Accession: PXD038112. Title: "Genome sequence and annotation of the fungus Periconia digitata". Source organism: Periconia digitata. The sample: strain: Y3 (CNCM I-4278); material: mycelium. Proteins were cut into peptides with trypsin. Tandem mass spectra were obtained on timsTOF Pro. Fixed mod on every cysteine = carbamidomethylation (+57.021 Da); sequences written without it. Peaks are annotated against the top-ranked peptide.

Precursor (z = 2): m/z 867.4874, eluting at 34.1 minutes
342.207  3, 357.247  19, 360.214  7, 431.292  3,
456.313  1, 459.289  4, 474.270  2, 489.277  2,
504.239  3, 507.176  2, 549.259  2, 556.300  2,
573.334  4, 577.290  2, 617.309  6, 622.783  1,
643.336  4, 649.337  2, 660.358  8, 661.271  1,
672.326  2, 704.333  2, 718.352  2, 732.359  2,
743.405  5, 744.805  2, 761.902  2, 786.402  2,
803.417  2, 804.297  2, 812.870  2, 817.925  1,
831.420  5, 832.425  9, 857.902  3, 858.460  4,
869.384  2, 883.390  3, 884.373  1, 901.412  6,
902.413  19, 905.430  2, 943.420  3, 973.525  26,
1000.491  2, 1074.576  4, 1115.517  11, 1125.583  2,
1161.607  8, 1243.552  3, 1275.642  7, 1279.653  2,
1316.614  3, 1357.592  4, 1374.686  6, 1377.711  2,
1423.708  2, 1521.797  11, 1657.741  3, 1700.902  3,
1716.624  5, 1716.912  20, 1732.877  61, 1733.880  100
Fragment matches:
357.247 y3+ +PLK
456.313 y4+ +V
973.525 y8+
1074.576 y9+ +T
1161.607 y10+ +S
1275.642 y11+ +N
1521.797 y13+ +FV
817.925 y14++ +L
459.289 b4+
573.334 b5+ +N
660.358 b6+ +S
858.460 b8+ +TP
1377.711 b12+
556.300 b5-NH3+
643.336 b6-NH3+
743.405 b7-H2O+
474.270 internal-LFVN
Rank 1: VLFVNSTPQEYVPLK [probable]
Formula: C82H128N18O23
Precursor mass error: +11.7 ppm
Intensity explained: 25%
Cleavages seen: 9 of 14
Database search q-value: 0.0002
Protein's organism: Periconia digitata
Order not fixed by the main ion series: F3-V4, Q9-Y11, P13-K15
Further peaks fit a co-eluting peptide: ILDFQDVPNWENNK (2+, m/z 866.42): y4+ 504.239, b7+ 831.420, y7+ 901.412, y10+ 1243.552